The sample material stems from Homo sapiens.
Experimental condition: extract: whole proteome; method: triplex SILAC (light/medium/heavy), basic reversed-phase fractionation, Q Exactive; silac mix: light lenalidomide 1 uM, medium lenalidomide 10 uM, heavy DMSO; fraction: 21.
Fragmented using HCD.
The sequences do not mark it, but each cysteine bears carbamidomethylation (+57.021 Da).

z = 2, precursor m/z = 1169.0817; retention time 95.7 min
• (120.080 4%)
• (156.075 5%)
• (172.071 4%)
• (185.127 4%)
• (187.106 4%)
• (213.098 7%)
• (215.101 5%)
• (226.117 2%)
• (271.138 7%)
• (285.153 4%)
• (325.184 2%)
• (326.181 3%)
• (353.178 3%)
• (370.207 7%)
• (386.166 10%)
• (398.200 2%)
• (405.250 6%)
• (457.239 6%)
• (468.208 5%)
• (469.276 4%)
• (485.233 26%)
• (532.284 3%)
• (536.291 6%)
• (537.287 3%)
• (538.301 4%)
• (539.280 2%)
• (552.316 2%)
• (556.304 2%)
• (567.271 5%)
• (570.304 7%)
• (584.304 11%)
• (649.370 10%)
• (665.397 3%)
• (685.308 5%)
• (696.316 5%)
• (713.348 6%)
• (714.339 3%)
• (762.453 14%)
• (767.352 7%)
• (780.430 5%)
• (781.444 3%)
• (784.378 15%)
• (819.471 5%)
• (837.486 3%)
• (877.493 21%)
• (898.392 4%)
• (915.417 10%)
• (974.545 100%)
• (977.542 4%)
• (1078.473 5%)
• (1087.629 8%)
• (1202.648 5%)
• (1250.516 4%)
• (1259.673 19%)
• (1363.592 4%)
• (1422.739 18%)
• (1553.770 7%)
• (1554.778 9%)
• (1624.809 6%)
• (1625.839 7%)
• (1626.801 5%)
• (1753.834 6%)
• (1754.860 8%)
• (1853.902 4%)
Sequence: DVGNVVEAMYGDLPPPIMLIGH
Estimated confidence: 0.99
Mods: none
Chemical formula: C105H165N25O31S2
Calculated monoisotopic mass: 2336.1545 Da
Precursor mass error: -2.4 ppm
Backbone bonds with an ion: 17 of 21
Order taken from the database: D1-V2, G3-N4, P16-I17, M18-L19
Ions assigned: y1 at 156.08; int(GN) at 172.07; a2 at 187.11; y2 at 213.10; b2 at 215.10; int(VGN) at 271.14; y3 at 326.18; int(VGNV) at 370.21; b4 at 386.17; int(LPPP) at 405.25; a5 at 457.24; b5-NH3 at 468.21; b5 at 485.23; int(PPPIM) at 536.29; int(PPIML) at 552.32; a6 at 556.30; b6-NH3 at 567.27; y5 at 570.30; b6 at 584.30; int(PPPIML) at 649.37; int(PPIMLI) at 665.40; b7-NH3 at 696.32; b7 at 713.35; b8-NH3 at 767.35; y7 at 780.43; b8 at 784.38; y8 at 877.49; b9-NH3 at 898.39; b9 at 915.42; y9 at 974.55; b10 at 1078.47; y10 at 1087.63; y11 at 1202.65; b12 at 1250.52; y12 at 1259.67; b13 at 1363.59; y13 at 1422.74; y14 at 1553.77; y14 isotope at 1554.78; y15 at 1624.81; y16 at 1753.83